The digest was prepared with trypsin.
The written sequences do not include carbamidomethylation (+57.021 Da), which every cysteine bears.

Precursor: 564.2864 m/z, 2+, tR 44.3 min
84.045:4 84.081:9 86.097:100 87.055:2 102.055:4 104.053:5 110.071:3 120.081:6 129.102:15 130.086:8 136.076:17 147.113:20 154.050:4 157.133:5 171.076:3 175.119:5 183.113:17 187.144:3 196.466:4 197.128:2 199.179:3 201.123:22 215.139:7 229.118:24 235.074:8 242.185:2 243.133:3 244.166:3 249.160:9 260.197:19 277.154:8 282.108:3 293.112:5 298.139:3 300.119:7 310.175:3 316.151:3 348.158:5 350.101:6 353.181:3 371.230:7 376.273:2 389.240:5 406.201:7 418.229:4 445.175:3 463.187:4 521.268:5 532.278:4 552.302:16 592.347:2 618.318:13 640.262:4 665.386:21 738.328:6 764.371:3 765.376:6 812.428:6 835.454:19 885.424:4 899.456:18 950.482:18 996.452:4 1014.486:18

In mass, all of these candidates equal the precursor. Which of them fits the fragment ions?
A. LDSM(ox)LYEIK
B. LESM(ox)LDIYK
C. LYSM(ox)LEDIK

Candidate A.

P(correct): 99%
Peak labels: y1 147.113; y2 260.197; y3 389.240; y4 552.302; y5 665.386; y6 812.428; y7 899.456; y8 1014.486; b2 229.118; b3 316.151; b4 463.187; y1-18 129.102; y1-17 130.086; y2-18 242.185; y3-18 371.230; y7-64 835.454; y8-64 950.482; b3-18 298.139; b4-18 445.175; a2 201.123; int(EI-28) 215.139; int(SM(ox)) 235.074; int(EI) 243.133; int(LY-28) 249.160; int(LY) 277.154; int(YE) 293.112; int(SM(ox)L) 348.158; int(DSM(ox)) 350.101; int(LYE) 406.201; imm(E-18) 84.045; imm(K-17) 84.081; imm(L/I) 86.097; imm(E) 102.055; imm(M) 104.053; imm(Y) 136.076